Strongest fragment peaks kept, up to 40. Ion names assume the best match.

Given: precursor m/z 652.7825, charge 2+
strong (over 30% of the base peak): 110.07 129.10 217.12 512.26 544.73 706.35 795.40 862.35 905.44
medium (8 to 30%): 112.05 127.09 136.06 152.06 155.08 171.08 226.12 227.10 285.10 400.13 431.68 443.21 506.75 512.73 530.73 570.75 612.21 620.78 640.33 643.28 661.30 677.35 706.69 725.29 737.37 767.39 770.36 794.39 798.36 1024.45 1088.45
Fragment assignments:
- 217.12: y2 +PT
- 443.21: y4 +PE
- 905.44: y8
- 285.10: b2 +HM[Oxidation]
- 400.13: b3 +D
- 612.21: b5 +PD
- 725.29: b6 +I
- 862.35: b7 +H
- 431.68: b7(2+)
- 1088.45: b9 +PE
- 544.73: b9(2+)
- 661.30: b6-CH4SO
- 798.36: b7-CH4SO
- 1024.45: b9-CH4SO
- 620.78: prec-CH4SO(2+)
- 110.07: immonium H
Ranking:
#1 HM[Oxidation]DPDIHPEPT (confidence 99%)
Calculated monoisotopic mass: 1303.5503 Da
Mass error: +0.1 ppm
Share of listed intensity explained: 46%
Cleavages seen: 6 of 10
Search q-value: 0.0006
Source protein: 7-alpha-hydroxycholest-4-en-3-one 12-alpha-hydroxylase (CYP8B1, Q9UNU6)
Location: 391-401
Organism: Homo sapiens
Precursor neutral mass: 1303.550 Da
Order taken from the database: H1-M2, P4-D5, P8-E9, P10-T11

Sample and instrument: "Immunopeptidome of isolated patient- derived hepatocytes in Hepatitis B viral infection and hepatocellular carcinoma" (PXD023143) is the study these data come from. The sample material stems from Homo sapiens. Sample conditions: extract: HLA-I bound peptides (immunoprecipitation). Digestion enzyme: none used. Peptides were fragmented with HCD and the spectra were recorded on Orbitrap Fusion Lumos.